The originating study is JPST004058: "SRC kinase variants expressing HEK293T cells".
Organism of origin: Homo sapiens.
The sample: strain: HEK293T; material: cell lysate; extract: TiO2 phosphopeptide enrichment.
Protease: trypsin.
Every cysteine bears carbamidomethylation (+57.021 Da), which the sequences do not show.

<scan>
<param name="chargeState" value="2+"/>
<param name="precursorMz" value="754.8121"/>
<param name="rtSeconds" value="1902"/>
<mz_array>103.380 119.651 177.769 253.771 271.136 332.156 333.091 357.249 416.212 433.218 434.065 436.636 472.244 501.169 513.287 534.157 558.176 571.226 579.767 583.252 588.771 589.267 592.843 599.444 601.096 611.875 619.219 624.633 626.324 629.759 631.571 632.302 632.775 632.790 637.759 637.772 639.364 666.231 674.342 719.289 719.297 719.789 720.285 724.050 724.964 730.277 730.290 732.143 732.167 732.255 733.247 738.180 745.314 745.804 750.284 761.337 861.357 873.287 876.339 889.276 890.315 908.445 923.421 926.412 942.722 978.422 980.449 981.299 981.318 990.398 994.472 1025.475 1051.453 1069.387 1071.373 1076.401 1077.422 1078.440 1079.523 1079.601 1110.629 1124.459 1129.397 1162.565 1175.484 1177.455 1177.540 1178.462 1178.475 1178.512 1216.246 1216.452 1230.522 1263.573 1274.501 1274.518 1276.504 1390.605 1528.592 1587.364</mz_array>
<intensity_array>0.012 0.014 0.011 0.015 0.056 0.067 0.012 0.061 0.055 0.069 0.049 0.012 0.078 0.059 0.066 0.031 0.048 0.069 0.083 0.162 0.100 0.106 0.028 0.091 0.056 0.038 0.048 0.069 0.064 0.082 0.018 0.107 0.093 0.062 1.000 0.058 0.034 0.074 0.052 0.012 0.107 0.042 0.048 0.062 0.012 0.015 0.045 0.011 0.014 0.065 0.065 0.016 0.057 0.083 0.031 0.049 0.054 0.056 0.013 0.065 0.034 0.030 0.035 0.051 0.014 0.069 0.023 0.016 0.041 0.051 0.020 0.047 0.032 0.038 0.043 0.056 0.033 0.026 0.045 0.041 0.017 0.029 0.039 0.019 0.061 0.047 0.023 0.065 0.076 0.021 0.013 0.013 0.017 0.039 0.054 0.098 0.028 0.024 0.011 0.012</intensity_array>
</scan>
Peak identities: y4 at 416.212 | y6 at 730.277 | y7 at 890.315 | y9 at 1076.401 | y10 at 1177.455 | y11 at 1274.518 | y11(2+) at 637.759 | y12(2+) at 719.289 | b3 at 332.156 | b8 at 926.412 | y6-H3PO4 at 632.302 | y7-NH3 at 873.287 | y9-H3PO4 at 978.422 | y11-H3PO4(2+) at 588.771 | b7-H2O at 761.337 | prec-H2O(2+) at 745.804 | y11-H3PO4(2+) M+1 at 589.267 | y10 M+1 at 1178.462
Putative peptide: AYPTSVCFS[+79.9663]PDGK
Certainty: 0.99
Molecular formula: C63H94N15O24PS; Calculated mass: 1507.6054 Da; Intensity explained: 37%; Backbone bonds with an ion: 8 of 12; Protein's organism: Homo sapiens; Neutral mass: 1507.610 Da